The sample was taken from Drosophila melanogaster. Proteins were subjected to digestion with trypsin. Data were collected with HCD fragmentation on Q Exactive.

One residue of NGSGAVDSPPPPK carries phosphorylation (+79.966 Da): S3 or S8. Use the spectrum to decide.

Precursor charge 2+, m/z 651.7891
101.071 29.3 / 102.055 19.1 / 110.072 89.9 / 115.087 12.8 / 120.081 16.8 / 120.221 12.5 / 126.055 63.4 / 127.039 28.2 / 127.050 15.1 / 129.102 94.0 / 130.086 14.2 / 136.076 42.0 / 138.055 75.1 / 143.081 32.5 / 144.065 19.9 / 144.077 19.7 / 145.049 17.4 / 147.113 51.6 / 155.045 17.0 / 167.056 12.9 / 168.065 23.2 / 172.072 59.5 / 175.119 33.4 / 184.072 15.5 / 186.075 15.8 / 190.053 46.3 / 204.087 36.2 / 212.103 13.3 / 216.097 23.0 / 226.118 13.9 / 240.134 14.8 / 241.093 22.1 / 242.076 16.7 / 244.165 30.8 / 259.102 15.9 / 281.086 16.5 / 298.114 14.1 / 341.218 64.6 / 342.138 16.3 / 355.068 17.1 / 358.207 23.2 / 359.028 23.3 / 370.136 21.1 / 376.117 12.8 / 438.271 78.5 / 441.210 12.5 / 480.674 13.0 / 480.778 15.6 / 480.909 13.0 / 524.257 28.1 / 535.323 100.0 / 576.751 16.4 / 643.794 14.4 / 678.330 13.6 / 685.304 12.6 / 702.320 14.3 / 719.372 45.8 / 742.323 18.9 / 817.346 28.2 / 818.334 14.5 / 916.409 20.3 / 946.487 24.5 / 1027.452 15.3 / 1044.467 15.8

S8 fits b3 at 259.102, y7 at 817.346 and y8 at 916.409; the alternative, S3, fails to. The modification sits at S8, so the peptide is NGSGAVDS(+79.97)PPPPK.

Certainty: high, 99%
Annotation: 129.102 = y1-H2O, 130.086 = y1-NH3, 144.077 = a2, 147.113 = y1, 155.045 = b2-NH3, 172.072 = b2, 216.097 = internal SGA, 241.093 = b3-H2O, 242.076 = b3-NH3, 244.165 = y2, 259.102 = b3, 298.114 = b4-H2O, 341.218 = y3, 370.136 = b5-NH3, 438.271 = y4, 535.323 = y5, 702.320 = y6, 719.372 = y7-H3PO4, 817.346 = y7, 916.409 = y8, 946.487 = y10-H3PO4, 1027.452 = y10-NH3, 1044.467 = y10